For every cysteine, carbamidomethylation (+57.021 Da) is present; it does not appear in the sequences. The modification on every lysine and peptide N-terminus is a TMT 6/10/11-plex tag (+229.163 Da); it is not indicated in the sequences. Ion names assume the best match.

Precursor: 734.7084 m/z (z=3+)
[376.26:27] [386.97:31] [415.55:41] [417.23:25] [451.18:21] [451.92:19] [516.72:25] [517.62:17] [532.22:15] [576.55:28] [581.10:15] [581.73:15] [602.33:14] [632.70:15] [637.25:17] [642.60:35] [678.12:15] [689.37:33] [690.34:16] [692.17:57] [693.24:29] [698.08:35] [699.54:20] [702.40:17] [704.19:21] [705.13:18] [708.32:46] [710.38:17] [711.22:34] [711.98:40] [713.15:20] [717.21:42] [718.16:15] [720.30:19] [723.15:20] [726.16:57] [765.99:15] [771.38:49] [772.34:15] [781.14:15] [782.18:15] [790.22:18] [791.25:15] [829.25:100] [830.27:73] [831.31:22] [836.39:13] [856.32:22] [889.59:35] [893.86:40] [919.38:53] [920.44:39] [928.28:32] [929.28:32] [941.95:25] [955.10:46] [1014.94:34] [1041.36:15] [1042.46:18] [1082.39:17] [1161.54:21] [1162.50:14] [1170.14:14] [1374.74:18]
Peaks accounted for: 417.23 (y3), 532.22 (y4), 692.17 (y5), 829.25 (y6), 928.28 (y7), 1041.36 (y8), 642.60 (y10²⁺), 689.37 (b4), 790.22 (b5), 919.38 (b6), 1161.54 (b8), 581.73 (b8²⁺), 836.39 (b12²⁺), 893.86 (b13²⁺), 1014.94 (b15²⁺), 690.34 (b4 M+1), 693.24 (y5 M+1), 920.44 (b6 M+1), 1162.50 (b8 M+1)
Proposed sequence: MTNLTELELVHCDLER
Reliability: 99%
PTMs: only the fixed ones | Formula: C90[13C]4H157N24[15N]O31S2 | Monoisotopic mass: 2201.1023 Da | Bonds covered: 10 of 15 | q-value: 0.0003 | Neutral mass: 2201.103 Da | Residues the ladder does not order: M1-L4, L7-E8, L14-E15

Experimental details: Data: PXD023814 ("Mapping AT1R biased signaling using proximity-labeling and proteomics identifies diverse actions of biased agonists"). Sample from Homo sapiens. Experimental condition: material: cells (streptavidin-enriched proximity-labeled proteins); genotype: doxycycline-inducible AT1R-APEX overexpression; extract: biotin-streptavidin enrichment; method: TMT multiplexed labeling, Orbitrap. Proteolysis was carried out with trypsin. MS2 fragmentation method: CID. The fragment scans are low resolution (about ±0.5 m/z).